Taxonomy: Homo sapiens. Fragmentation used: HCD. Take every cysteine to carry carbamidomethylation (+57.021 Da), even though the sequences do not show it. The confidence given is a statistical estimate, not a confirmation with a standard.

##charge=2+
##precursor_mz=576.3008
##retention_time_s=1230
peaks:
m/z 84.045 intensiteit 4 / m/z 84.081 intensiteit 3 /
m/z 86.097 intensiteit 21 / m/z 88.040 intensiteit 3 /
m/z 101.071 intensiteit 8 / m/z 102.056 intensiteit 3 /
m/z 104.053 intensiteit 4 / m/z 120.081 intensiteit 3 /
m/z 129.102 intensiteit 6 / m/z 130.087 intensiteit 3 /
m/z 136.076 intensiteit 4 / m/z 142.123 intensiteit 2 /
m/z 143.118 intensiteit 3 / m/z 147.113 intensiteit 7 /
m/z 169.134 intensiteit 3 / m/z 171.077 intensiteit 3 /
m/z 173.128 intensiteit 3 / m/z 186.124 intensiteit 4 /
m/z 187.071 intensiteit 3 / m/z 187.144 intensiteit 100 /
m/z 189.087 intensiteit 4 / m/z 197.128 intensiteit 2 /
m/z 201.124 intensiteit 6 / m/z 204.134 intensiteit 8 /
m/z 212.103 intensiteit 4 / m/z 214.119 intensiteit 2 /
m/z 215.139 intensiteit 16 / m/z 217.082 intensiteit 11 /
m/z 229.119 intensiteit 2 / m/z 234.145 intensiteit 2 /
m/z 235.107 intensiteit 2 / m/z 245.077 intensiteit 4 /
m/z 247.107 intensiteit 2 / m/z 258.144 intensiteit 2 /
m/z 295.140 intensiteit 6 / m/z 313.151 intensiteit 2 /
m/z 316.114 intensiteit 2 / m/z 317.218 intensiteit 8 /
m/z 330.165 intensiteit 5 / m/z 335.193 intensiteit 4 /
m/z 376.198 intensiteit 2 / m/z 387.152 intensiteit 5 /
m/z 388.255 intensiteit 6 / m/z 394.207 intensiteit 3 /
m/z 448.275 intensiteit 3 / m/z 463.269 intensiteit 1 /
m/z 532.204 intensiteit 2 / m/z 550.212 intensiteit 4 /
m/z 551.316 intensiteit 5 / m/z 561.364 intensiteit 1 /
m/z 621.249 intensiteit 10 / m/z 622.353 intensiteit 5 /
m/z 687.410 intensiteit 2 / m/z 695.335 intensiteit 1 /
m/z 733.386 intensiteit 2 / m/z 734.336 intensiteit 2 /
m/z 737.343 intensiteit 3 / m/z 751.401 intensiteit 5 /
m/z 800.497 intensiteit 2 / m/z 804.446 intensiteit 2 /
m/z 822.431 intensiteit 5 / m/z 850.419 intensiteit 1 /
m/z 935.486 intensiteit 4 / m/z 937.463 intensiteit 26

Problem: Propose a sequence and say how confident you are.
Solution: TIDAEAYAIGK - near certain

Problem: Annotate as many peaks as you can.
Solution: 147.113 -> y1; 204.134 -> y2; 317.218 -> y3; 388.255 -> y4; 551.316 -> y5; 622.353 -> y6; 751.401 -> y7; 376.198 -> y7²⁺; 822.431 -> y8; 937.463 -> y9; 215.139 -> b2; 330.165 -> b3; 129.102 -> y1-H2O; 130.087 -> y1-NH3; 186.124 -> y2-H2O; 733.386 -> y7-H2O; 197.128 -> b2-H2O; 187.144 -> a2; 187.071 -> internal DA; 201.124 -> internal ID-CO; 229.119 -> internal ID; 235.107 -> internal AY; 316.114 -> internal DAE; 387.152 -> internal DAEA; 84.045 -> E-H2O immonium; 84.081 -> K-NH3 immonium; 86.097 -> L/I immonium; 88.040 -> D immonium; 102.056 -> E immonium; 136.076 -> Y immonium

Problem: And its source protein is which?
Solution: E3 ubiquitin-protein ligase RBBP6 (RBBP6, Q7Z6E9), residues 222 to 232.

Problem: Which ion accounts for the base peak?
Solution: mz=187.144; ion=a2; description=the first 2 residues (TI), charge 1+, minus CO

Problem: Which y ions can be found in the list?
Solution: y1, y2, y3, y4, y5, y6, y7, y8 and y9.